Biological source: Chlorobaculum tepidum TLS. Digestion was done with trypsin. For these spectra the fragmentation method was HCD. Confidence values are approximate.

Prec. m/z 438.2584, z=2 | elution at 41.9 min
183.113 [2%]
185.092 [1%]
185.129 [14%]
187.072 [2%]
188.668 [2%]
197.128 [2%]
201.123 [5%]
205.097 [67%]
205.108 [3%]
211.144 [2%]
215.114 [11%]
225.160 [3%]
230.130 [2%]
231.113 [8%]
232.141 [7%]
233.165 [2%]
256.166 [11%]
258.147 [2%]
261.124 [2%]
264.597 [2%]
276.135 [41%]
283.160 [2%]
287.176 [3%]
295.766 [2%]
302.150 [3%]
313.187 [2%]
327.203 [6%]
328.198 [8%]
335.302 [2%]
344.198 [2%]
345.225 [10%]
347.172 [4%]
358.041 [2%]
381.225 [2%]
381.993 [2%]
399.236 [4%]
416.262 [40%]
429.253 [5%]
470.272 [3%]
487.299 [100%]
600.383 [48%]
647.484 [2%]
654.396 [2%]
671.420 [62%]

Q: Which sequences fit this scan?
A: GFALAALGR 0.99

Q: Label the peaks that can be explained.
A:
y5	487.299
b2	205.097
y7	671.420
y6	600.383
b3	276.135
y4	416.262
internal AL	185.129
y2-NH3	215.114
internal ALA	256.166
y3	345.225
y3-NH3	328.198
y2	232.141
internal ALAA	327.203
p-H2O++	429.253
y4-NH3	399.236
y5-NH3	470.272
internal AALG	313.187
y7-NH3	654.396

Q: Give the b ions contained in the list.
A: b2 and b3.